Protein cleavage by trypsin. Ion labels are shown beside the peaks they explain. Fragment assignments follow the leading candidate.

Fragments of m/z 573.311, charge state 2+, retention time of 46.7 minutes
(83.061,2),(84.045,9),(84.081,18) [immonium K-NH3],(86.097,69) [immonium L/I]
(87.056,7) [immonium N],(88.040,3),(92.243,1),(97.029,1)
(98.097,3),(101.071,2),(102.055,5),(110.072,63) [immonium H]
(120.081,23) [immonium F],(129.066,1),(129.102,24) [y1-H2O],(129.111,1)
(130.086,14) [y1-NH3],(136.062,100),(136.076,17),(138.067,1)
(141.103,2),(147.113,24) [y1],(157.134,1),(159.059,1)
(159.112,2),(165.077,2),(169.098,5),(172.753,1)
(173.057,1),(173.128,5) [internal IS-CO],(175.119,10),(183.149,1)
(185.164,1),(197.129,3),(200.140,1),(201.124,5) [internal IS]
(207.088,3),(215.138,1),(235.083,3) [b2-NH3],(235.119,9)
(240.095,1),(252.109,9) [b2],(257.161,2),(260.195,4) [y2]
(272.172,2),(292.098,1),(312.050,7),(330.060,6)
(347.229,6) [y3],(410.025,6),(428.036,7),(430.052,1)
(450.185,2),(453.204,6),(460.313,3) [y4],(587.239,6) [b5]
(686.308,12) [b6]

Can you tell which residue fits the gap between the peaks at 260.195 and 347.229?
Here the gap is 87.034, a match for serine (S) with its residue mass of 87.032.

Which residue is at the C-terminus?
Lysine (K)

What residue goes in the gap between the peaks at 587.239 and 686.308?
Observed difference: 99.069. Matching residue: valine (V). Residue mass: 99.068.

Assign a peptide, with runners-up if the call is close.
#1 HNGMFVISIK | 0.99

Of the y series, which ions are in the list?
y1, y2, y3 and y4.